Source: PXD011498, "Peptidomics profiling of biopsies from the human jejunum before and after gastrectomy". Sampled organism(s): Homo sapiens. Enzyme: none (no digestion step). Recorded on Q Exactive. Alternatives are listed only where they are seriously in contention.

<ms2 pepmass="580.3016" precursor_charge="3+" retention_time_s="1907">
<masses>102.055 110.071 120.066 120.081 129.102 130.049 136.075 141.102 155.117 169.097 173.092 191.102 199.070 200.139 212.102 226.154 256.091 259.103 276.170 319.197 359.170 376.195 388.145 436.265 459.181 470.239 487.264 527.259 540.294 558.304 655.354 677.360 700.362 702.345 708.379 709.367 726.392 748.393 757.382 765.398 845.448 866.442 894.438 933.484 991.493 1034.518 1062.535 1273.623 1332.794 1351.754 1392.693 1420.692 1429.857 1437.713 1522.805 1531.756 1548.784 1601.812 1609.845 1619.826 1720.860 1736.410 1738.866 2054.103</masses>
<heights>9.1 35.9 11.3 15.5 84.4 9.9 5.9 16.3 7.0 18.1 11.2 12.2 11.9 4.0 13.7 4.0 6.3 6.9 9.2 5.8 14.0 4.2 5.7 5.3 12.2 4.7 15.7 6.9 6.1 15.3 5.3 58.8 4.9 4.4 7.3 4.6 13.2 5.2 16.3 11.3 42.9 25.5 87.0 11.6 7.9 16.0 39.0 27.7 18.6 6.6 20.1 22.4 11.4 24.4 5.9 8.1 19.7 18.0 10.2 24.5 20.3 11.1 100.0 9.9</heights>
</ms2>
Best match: (+42.01)-SSGNAKIGHPAPNFKAT, probability 0.99
Formula: C76H119N23O24
Calculated mass: 1737.8798 Da
Share of listed intensity explained: 66%
Bonds covered: 13 of 16
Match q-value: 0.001
Organism: Homo sapiens
Observed mass: 1737.883 Da
Order not shown by the fragments: G3-N4, K6-I7, P12-N13
Peak annotations: [(102.06, "a1"), (110.07, "H immonium"), (120.07, "y1"), (120.08, "F immonium"), (130.05, "b1"), (141.10, "internal-PA-CO"), (169.10, "internal-PA"), (173.09, "y2-H2O"), (191.10, "y2"), (199.07, "b2-H2O"), (200.14, "internal-AK"), (212.10, "internal-PN"), (256.09, "b3-H2O"), (259.10, "internal-SGN"), (276.17, "internal-FK"), (319.20, "y3"), (359.17, "internal-PNF"), (388.15, "b4"), (436.27, "internal-KIGH"), (459.18, "b5"), (487.26, "internal-PNFK"), (527.26, "internal-PAPNF"), (558.30, "internal-PNFKA"), (655.35, "internal-PAPNFK"), (677.36, "y6"), (700.36, "b7"), (748.39, "y7"), (757.38, "b8"), (845.45, "y8"), (866.44, "a9"), (894.44, "b9"), (991.49, "b10"), (1062.54, "b11"), (1273.62, "b13"), (1351.75, "y13"), (1392.69, "a14"), (1420.69, "b14"), (1522.81, "y15"), (1531.76, "b15-NH3"), (1548.78, "b15"), (1601.81, "b16-H2O"), (1609.85, "y16"), (1619.83, "b16")]